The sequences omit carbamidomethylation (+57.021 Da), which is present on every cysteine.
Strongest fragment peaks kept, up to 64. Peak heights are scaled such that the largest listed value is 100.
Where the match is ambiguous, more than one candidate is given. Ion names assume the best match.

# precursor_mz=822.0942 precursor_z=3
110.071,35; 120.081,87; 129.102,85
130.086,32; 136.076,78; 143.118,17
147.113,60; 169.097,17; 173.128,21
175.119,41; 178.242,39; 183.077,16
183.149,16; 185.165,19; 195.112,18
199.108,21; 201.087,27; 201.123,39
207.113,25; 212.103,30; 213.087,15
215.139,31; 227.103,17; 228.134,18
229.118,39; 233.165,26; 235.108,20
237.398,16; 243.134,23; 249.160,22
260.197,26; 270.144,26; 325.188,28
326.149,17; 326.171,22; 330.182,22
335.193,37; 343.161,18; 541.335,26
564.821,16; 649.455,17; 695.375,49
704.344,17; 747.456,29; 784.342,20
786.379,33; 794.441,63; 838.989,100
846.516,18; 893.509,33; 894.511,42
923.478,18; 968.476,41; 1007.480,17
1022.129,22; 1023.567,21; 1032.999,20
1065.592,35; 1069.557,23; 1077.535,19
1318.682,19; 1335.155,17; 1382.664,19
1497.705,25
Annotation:
- 120.081: Imm-F
- 129.102: y1-H2O
- 130.086: y1-NH3
- 147.113: y1
- 201.123: a2
- 229.118: b2
- 335.193: y3
- 343.161: b3
- 695.375: y6
- 786.379: b6
- 794.441: y7
- 893.509: y8
- 1065.592: y10
- 1382.664: b12-NH3
What it could be: {"VENWKELGLNSETAVVFNVTSK": "90%"}
Molecular formula: C110H174N28O36 | Precursor error: -1.5 ppm | Share of listed intensity explained: 33% | Backbone bonds with an ion: 9 of 21 | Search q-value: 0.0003 | Source protein: Phosphoenolpyruvate carboxykinase (ATP) (pckA, A0A2D3L7E1) | Location: 173-194

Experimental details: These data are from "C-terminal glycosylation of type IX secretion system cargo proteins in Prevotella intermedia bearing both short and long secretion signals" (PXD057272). Organism: Prevotella intermedia ATCC 25611 = DSM 20706. The study characterises C-terminal glycosylation and signal cleavage of type IX secretion system cargo proteins in Prevotella intermedia, which carry short or long C-terminal signal domains. Membrane and outer membrane vesicle fractions were partially deglycosylated, separated by SDS-PAGE into gel segments and analysed by LC-MS/MS; culture fluid proteins below 10 kDa were analysed to locate cleavage sites. Sample details: strain: ATCC 25611; medium: brain-heart infusion and tryptic soy broth with hemin, vitamin K and cysteine; time: 24 h growth. Proteins were subjected to digestion with trypsin. The spectra were recorded on Orbitrap Fusion Lumos.